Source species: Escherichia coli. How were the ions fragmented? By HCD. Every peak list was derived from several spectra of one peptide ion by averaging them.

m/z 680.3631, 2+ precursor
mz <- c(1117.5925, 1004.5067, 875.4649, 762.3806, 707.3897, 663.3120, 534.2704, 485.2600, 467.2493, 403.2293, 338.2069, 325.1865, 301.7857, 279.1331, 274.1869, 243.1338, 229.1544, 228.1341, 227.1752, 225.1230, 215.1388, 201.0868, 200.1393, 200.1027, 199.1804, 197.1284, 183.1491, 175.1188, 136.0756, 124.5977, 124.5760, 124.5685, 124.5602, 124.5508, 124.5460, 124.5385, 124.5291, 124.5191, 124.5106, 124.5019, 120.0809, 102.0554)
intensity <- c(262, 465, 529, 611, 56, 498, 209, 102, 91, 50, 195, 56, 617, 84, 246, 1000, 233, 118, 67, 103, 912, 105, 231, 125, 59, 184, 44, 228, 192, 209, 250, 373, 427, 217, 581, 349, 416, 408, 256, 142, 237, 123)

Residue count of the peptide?
11 residues in total.

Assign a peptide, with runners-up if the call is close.
1. ELLELVEMEVR (secure, 99%)

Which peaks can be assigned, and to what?
a1 at 102.0554, y1 at 175.1188, internal LL-28 at 199.1804, a2 at 215.1388, b2-18 at 225.1230, internal LL at 227.1752, b2 at 243.1338, y2 at 274.1869, b3-18 at 338.2069, y3 at 403.2293, b4-18 at 467.2493, b4 at 485.2600, y4 at 534.2704, y5 at 663.3120, y6 at 762.3806, y7 at 875.4649, y8 at 1004.5067, y9 at 1117.5925

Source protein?
Elongation factor Tu 2 (tufB, P0CE48), residues 145 to 155 (shared; other genes: 1).